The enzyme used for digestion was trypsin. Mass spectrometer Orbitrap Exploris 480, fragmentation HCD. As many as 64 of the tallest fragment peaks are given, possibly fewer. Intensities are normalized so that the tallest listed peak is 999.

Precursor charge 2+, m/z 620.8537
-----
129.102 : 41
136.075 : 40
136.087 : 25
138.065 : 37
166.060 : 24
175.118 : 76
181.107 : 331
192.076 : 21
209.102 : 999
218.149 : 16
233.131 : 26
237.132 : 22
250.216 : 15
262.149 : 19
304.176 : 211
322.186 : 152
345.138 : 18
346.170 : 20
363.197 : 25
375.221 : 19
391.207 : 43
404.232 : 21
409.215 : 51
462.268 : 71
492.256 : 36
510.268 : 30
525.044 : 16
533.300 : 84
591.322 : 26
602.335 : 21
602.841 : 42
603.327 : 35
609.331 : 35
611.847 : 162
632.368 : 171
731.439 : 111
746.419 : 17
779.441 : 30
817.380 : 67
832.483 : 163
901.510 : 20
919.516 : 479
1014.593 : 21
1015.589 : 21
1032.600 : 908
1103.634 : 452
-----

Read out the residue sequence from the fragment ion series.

The neutral mass is 1239.693 Da for the 2+ precursor at m/z 620.8537.

Beginning at water plus a proton (19.018), read the y ions from the C-terminus:
y1 175.118: +156.100 = R
y2 262.149: +87.031 = S
y3 363.197: +101.048 = T
y4 462.268: +99.071 = V
y5 533.300: +71.032 = A
y6 632.368: +99.068 = V
y7 731.439: +99.071 = V
y8 832.483: +101.044 = T
y9 919.516: +87.033 = S
y10 1032.600: +113.084 = L/I
y11 1103.634: +71.034 = A
From: last y ion; to: whole peptide (MH+); difference: 137.07 = H

b ladder (N-terminus first), start = proton (1.007):
b2 209.102: +208.095 = maybe A + H; order not shown
b3 322.186: +113.084 = L/I
b4 409.215: +87.029 = S
b5 510.268: +101.053 = T
b6 609.331: +99.063 = V
b8 779.441: +170.110 = maybe A + V, or G + L/I; order not shown

The peptide that matches is HALSTVVAVTSR, with a calculated mass of 1239.694 Da. The steps do not tell L from I, so the letters chosen there are not shown by the ladders.

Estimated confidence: firm, 99%
Ion assignments: 175.118 is y1, 262.149 is y2, 363.197 is y3, 462.268 is y4, 533.300 is y5, 632.368 is y6, 731.439 is y7, 832.483 is y8, 919.516 is y9, 1032.600 is y10, 1103.634 is y11, 209.102 is b2, 322.186 is b3, 409.215 is b4, 510.268 is b5, 609.331 is b6, 779.441 is b8, 346.170 is y3-NH3, 901.510 is y9-H2O, 1014.593 is y10-H2O, 304.176 is b3-H2O, 391.207 is b4-H2O, 492.256 is b5-H2O, 591.322 is b6-H2O, 181.107 is a2, 611.847 is precursor-H2O^2, 1015.589 is y10-H2O iso1